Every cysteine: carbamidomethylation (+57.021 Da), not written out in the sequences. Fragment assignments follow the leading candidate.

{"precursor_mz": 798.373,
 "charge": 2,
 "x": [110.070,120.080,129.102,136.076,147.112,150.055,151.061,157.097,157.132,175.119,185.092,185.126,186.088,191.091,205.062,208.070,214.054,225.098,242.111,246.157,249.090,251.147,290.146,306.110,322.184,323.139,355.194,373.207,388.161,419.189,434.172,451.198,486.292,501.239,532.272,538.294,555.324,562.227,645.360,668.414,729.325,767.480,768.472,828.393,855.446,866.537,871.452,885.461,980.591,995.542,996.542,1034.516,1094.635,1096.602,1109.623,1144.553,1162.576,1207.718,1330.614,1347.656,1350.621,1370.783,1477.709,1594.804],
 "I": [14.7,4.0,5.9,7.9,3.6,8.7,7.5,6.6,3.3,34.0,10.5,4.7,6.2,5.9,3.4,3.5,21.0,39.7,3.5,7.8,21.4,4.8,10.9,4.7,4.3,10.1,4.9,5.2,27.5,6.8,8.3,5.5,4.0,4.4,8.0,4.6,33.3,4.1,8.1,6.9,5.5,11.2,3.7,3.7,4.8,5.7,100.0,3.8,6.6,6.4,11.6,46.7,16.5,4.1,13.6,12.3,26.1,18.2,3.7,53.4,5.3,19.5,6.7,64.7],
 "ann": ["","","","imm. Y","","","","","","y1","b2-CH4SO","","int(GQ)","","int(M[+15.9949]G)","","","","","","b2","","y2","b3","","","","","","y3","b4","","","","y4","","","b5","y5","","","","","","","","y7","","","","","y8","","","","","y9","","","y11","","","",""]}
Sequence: TM[+15.9949]GQQYPELLEDR
Certainty: 99%
Alternatives: none found
PTMs: oxidation on M2
Explained intensity: 43%
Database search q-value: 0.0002
Organism: Streptomyces rimosus
Observed mass: 1594.731 Da

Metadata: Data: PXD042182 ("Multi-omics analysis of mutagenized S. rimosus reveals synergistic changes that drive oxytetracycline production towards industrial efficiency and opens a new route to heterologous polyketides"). The sample was sourced from Streptomyces rimosus subsp. rimosus. The sample: material: cells. Proteolysis was carried out with trypsin. Data acquired on Q Exactive HF. Fragment peaks have been charge-reduced to 1+ wherever their charge could be determined.